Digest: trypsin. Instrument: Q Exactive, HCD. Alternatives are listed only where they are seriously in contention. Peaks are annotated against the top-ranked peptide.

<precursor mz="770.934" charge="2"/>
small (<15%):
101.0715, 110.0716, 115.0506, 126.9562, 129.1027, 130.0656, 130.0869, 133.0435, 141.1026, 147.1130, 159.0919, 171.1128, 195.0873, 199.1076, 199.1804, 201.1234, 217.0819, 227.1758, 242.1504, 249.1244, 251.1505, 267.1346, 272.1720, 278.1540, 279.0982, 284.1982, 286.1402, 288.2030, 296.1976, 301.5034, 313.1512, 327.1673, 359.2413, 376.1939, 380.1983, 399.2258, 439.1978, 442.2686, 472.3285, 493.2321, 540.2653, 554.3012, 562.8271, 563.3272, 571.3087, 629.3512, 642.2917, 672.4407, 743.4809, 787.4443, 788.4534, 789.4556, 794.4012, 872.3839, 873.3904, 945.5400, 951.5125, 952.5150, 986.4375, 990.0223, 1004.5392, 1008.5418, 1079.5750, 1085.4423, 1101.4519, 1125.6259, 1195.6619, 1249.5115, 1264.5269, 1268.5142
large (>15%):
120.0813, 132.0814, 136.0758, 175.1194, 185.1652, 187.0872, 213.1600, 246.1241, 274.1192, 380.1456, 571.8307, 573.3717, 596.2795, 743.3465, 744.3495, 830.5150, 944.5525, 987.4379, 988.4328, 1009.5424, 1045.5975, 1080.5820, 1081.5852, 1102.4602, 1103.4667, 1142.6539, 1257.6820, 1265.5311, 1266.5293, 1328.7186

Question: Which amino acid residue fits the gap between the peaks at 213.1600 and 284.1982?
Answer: The residue mass of alanine (A) is 71.0371, which matches the gap of 71.0382.

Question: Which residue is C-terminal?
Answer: Residue: arginine (R).

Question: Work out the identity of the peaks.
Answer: 175.12 (y1); 288.20 (y2); 359.24 (y3); 472.33 (y4); 573.37 (y5); 672.44 (y6); 743.48 (y7); 830.52 (y8); 944.55 (y9); 1045.60 (y10); 1142.65 (y11); 571.83 (y11++); 1257.68 (y12); 629.35 (y12++); 1328.72 (y13); 213.16 (b2); 284.20 (b3); 399.23 (b4); 1125.63 (y11-NH3); 562.83 (y11-H2O++); 185.17 (a2); 286.14 (int(VAD)); 313.15 (int(PTN))

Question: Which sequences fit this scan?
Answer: IVADPTNSAVTLALR
Confidence: 99%